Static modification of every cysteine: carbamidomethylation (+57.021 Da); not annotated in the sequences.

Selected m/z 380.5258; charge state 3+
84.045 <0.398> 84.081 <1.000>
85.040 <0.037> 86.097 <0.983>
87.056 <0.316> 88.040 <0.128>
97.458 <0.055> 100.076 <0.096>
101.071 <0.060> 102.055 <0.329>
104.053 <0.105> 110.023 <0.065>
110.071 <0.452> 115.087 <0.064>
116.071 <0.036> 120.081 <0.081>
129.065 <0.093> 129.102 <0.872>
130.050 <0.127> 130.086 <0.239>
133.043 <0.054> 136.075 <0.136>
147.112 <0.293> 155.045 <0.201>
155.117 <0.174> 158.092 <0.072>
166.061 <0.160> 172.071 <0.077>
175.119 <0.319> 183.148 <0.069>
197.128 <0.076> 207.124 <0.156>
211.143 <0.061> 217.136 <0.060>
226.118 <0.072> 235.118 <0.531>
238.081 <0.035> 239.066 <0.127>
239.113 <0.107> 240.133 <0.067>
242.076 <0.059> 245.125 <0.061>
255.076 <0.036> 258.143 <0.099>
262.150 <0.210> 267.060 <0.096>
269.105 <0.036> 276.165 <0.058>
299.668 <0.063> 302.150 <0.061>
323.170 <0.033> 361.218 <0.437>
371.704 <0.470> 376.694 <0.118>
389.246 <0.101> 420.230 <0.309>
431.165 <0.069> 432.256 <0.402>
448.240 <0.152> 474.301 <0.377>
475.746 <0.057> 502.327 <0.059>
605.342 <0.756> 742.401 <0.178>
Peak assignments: y1 +R = 175.119; y2 +S = 262.150; y3 +V = 361.218; y4 +I = 474.301; y5 +M = 605.342; y6 +H = 742.401; y6(2+) = 371.704; y7(2+) +P = 420.230; b2 +NG = 172.071; y1-NH3 = 158.092; y2-NH3 = 245.125; y8-H2O(2+) = 475.746; b2-NH3 = 155.045; a1 = 87.056; PH-CO internal = 207.124; PH internal = 235.118; HM internal = 269.105; imm(E-H2O) = 84.045; imm(L/I) = 86.097; imm(E) = 102.055; imm(M) = 104.053; imm(H) = 110.071
Peptide: NGEPHMIVSR
Probability correct: 99%
Elemental formula: C47H78N16O15S
Calculated mass: 1138.5553 Da
Precursor error: +0.2 ppm
Bond coverage: 8 of 9
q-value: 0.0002
Measured neutral mass: 1138.556 Da
Residues whose order the peaks leave open: N1-G2

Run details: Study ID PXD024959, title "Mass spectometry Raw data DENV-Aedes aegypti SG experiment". Species in the dataset: Aedes aegypti and Dengue virus. The peptides result from digestion with trypsin.